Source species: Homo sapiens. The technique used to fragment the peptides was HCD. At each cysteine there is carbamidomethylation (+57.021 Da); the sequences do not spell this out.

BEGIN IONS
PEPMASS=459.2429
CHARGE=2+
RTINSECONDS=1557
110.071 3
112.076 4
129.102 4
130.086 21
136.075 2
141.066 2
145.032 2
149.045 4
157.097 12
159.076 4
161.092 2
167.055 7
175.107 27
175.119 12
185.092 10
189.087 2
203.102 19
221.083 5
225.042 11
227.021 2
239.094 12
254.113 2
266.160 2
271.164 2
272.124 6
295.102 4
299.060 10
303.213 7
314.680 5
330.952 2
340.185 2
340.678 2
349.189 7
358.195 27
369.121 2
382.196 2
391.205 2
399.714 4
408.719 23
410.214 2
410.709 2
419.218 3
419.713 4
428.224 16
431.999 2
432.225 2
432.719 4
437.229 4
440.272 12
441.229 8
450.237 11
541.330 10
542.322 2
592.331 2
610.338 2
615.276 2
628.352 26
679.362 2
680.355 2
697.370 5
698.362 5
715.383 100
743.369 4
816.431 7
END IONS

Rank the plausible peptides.
TTSSTHKR (confident, 99%)

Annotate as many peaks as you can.
715.383: y6; 358.195: y6²⁺; 175.107: a2; 628.352: y5; 408.719: y7²⁺; 203.102: b2; 440.272: y3; 175.119: y1; 450.237: precursor-H2O²⁺; 185.092: b2-H2O; 349.189: y6-H2O²⁺; 816.431: y7; 303.213: y2; 272.124: b3-H2O; 697.370: y6-H2O; 698.362: y6-NH3; 314.680: y5²⁺; 743.369: b7; 399.714: y7-H2O²⁺; 110.071: imm H; 271.164: y4²⁺; 266.160: int. HK; 189.087: int. TS; 610.338: y5-H2O; 615.276: b6; 161.092: int. TS-CO

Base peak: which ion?
Peak at m/z 715.383, assigned y6: the last 6 residues (SSTHKR), charge 1+.